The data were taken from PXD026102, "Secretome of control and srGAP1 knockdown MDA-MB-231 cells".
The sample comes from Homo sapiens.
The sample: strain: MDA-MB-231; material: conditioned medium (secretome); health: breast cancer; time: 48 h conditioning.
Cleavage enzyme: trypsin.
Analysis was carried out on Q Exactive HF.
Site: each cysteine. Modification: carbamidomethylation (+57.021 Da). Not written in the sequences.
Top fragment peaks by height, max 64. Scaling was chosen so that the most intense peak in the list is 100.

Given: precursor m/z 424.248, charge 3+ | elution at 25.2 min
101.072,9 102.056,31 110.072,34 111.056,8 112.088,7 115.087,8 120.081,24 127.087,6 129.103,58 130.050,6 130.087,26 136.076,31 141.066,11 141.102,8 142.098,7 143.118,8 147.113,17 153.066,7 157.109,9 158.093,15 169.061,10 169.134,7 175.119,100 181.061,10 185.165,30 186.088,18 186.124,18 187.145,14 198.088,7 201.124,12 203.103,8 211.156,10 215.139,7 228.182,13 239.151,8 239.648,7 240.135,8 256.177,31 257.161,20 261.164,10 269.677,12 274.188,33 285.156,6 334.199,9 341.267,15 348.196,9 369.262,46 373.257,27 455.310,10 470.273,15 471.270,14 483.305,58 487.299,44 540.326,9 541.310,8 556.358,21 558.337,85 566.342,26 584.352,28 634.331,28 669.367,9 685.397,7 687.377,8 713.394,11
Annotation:
mz,ion
175.119,y1 +R
274.188,y2 +V
373.257,y3 +V
487.299,y4 +N
558.337,y5 +A
687.377,y6 +E
256.177,b2 +RV
369.262,b3 +L
483.305,b4 +N
584.352,b5 +T
713.394,b6 +E
157.109,y1-18
158.093,y1-17
257.161,y2-17
470.273,y4-17
541.310,y5-17
669.367,y6-18
239.151,b2-17
566.342,b5-18
348.196,b6-18^2
228.182,a2
341.267,a3
455.310,a4
556.358,a5
685.397,a6
186.088,internal AN
285.156,internal ANV
102.056,E immonium
112.088,R-17 immonium
Match: RVLNTEANVVR (very high)
Elemental formula: C53H95N19O17
Theoretical neutral mass: 1269.7153 Da
Matched intensity: 59%
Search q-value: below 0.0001
Source protein: Sulfhydryl oxidase 1 (QSOX1, O00391)
Residues: 217-227
Taxon: Homo sapiens
Neutral mass: 1269.722 Da
Order not fixed by the main ion series: R1-V2